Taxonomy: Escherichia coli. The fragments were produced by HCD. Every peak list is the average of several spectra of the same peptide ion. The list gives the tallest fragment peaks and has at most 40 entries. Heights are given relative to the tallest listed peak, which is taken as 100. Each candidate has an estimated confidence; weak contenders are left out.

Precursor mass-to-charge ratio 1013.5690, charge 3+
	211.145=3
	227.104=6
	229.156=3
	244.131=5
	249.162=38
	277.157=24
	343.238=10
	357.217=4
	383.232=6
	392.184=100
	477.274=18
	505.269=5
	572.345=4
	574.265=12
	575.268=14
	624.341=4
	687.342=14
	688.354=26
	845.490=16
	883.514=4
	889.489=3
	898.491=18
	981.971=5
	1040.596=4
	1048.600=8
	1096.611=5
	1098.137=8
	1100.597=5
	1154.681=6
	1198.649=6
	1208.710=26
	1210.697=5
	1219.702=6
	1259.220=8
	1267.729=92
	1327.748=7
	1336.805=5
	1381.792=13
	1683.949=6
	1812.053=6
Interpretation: YIDIPELVANVKFEAKPANQLLTQPVK, probability 99%
Mods: none
Monoisotopic mass: 3037.6852 Da
Protein: Mannose-6-phosphate isomerase (manA, P00946)
Position in protein: 281-307
Organism: Escherichia coli
Matched peaks: 211.145: internal-IP, 227.104: internal-PE, 229.156: y2-17, 249.162: a2, 277.157: b2, 343.238: y3, 392.184: b3, 477.274: a4, 505.269: b4, 572.345: y5, 624.341: internal-PELVAN, 1048.600: y19^2, 1098.137: y20^2, 1154.681: y21^2, 1208.710: y11, 1210.697: y22-17^2, 1259.220: y23-17^2, 1267.729: y23^2, 1336.805: y12, 1381.792: y25^2, 1683.949: y15, 1812.053: y16